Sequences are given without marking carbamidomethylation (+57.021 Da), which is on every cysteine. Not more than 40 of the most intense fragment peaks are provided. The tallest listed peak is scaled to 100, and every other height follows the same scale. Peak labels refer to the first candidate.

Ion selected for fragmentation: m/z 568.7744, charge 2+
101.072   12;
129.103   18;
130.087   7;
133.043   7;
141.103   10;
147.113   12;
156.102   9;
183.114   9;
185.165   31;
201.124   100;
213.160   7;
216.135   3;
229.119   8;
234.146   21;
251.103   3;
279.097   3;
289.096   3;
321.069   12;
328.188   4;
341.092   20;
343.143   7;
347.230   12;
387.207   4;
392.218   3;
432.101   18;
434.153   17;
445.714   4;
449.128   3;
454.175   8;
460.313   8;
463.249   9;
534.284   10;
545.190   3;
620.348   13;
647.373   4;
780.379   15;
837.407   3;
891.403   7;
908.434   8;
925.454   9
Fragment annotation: 201.124 [a2]; 234.146 [y2]; 129.103 [y1-H2O]; 434.153 [internal-CCL]; 780.379 [y6]; 620.348 [y5]; 101.072 [immonium Q]; 347.230 [y3]; 321.069 [internal-CC]; 147.113 [y1]; 460.313 [y4]; 229.119 [b2]; 908.434 [y7]; 133.043 [immonium C(cam)]; 130.087 [y1-NH3]; 891.403 [y7-NH3]; 387.207 [internal-CLL]; 445.714 [y7-H2O^2]; 216.135 [y2-H2O]; 289.096 [internal-QC]; 449.128 [internal-QCC]
Peptide call: DIQCCLLSK
How sure: 0.99
Could also be: n/a
Modifications: only the fixed ones
Formula: C46H81N13O16S2
Monoisotopic mass: 1135.5366 Da
Mass error: -2.0 ppm
Intensity explained: 63%
Bond coverage: 7 of 8
From protein: CFEM domain-containing protein (NCU07962, Q7S923)
Residues: 110-118
Species: Neurospora crassa

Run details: The sample analysed here came from Neurospora crassa. The sample: strain: FGSC 2489; genotype: wild type; medium: Vogel's salts, pre-grown on 2% sucrose; treatment: cellobiose; dose: 0.5%; time: 2 minute. The sample was digested using trypsin. Measured on Q Exactive.